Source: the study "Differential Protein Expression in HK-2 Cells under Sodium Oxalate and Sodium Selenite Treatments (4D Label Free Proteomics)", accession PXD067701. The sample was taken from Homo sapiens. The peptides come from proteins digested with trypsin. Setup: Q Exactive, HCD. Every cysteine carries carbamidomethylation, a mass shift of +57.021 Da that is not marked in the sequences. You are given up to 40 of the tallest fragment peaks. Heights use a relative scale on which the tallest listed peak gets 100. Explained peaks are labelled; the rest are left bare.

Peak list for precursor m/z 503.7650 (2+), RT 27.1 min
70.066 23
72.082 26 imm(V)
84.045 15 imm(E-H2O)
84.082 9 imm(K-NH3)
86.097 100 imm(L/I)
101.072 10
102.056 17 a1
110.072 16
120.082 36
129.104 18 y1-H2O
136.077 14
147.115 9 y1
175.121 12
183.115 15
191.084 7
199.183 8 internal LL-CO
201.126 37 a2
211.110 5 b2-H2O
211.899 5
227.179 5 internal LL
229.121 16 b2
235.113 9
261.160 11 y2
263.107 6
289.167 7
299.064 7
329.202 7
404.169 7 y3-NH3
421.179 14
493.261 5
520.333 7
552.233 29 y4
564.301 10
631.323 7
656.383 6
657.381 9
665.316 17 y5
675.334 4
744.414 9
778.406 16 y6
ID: EVLLMCNK
Chance of being right: 0.99
Monoisotopic mass: 1005.4987 Da | Matched intensity: 58% | Bonds covered: 5 of 7 | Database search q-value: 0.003 | Neutral mass: 1005.515 Da | Peptide ends: one end was not made by the enzyme